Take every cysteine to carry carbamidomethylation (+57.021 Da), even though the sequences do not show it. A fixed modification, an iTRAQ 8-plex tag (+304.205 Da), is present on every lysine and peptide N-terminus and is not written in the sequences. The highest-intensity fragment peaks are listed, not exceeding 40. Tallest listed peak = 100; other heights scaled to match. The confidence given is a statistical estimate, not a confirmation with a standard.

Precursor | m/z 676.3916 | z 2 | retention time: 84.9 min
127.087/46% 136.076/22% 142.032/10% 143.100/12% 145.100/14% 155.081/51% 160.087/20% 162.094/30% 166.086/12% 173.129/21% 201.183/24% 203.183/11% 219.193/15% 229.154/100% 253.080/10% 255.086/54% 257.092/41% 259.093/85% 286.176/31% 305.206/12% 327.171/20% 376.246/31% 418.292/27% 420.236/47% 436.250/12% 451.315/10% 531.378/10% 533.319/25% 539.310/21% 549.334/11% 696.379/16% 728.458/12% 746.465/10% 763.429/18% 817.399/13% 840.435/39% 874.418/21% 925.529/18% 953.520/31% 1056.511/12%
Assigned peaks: 229.15 y2 | 286.18 y3 | 420.24 b1 | 533.32 b2 | 696.38 b3 | 840.44 b5 | 953.52 b6 | 925.53 a6 | 136.08 imm. Y
Sequences that fit:
* DLYSGLIGPL (very high)
Elemental formula: C56[13C]7H102N13[15N]O18
Monoisotopic mass: 1350.7702 Da
Precursor error: -1.1 ppm
Matched intensity: 32%
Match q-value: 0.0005
Species: Homo sapiens
Observed mass: 1350.769 Da

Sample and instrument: Taxonomy: Homo sapiens. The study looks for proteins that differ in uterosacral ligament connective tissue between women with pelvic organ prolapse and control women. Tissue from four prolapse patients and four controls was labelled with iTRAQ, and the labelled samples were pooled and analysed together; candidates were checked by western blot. Recorded for this sample: material: uterosacral ligament connective tissue. Digestion was done with trypsin. Measured on Q Exactive.